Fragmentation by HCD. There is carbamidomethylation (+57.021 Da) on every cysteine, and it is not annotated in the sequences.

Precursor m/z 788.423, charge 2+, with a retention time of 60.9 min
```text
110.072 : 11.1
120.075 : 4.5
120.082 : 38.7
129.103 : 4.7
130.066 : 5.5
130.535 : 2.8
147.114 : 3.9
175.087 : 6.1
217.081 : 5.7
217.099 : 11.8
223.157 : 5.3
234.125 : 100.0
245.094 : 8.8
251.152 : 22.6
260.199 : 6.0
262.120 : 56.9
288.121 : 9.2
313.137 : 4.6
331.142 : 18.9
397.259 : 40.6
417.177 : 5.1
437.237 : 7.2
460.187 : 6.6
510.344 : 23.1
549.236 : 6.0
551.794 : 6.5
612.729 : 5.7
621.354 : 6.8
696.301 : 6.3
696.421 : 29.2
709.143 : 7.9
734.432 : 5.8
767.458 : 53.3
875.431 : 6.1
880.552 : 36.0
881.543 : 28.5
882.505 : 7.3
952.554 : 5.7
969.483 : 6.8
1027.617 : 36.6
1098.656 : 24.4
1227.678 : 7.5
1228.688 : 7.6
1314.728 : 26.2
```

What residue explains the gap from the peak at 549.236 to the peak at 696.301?
The residue mass of phenylalanine (F) is 147.068, which matches the gap of 147.065.

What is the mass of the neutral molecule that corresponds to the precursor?
The expression (m/z − 1.00728) × 2 evaluates to 1574.831 Da.

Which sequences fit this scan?
NFSEAFIAWIHIK (99%)

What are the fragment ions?
110.072 = H immonium, 120.082 = F immonium, 129.103 = y1-H2O, 147.114 = y1, 223.157 = int(IH-CO), 234.125 = a2, 245.094 = b2-NH3, 251.152 = int(IH), 260.199 = y2, 262.120 = b2, 288.121 = int(SEA), 331.142 = b3-H2O, 397.259 = y3, 460.187 = b4-H2O, 510.344 = y4, 549.236 = b5, 696.301 = b6, 696.421 = y5, 767.458 = y6, 880.552 = y7, 1027.617 = y8, 1098.656 = y9, 1314.728 = y11

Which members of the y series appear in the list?
y1, y2, y3, y4, y5, y6, y7, y8, y9 and y11.

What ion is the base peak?
m/z 234.125 corresponds to a2, i.e. the first 2 residues (NF), charge 1+, minus CO.

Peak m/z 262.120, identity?
That peak, m/z 262.120, is b2: the first 2 residues (NF), charge 1+.